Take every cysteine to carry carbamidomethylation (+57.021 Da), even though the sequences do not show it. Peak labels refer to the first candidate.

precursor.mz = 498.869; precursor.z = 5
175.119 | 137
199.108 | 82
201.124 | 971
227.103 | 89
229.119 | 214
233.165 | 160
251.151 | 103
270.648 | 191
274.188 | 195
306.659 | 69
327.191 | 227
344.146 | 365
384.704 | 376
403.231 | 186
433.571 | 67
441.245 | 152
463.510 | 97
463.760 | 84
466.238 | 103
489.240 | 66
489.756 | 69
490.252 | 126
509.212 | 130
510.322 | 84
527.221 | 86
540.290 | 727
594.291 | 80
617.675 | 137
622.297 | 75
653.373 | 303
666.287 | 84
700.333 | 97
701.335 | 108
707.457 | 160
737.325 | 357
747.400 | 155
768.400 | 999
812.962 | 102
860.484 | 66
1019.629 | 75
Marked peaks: 175.119 = y1 +R | 707.457 = y6 | 1019.629 = y9 +PSK | 510.322 = y9^2 | 812.962 = y14^2 | 617.675 = y16^3 +PE | 527.221 = b6 | 509.212 = b6-18 | 622.297 = b7-18
Matches:
1. GGHSSTLPESFENKPSKPIPKPR - strong, 90%
PTMs: none
Formula: C110H176N32O34
Share of listed intensity explained: 12%
Backbone bonds with an ion: 6 of 22
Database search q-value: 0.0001
Protein: Ankyrin repeat and sterile alpha motif domain-containing protein 1B (Anks1b, Q8BIZ1)
Protein positions: 1194-1216
Species: Mus musculus

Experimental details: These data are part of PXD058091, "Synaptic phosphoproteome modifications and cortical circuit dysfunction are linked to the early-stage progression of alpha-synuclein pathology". Organism of origin: Mus musculus. Sample conditions: strain: C57; material: sensorimotor cortex homogenate; treatment: alpha-synuclein preformed fibrils; time: 3 months post-injection; extract: phosphopeptide enrichment (PolyMAC). The peptides result from digestion with trypsin. Mass spectrometer Orbitrap Fusion Lumos, fragmentation HCD.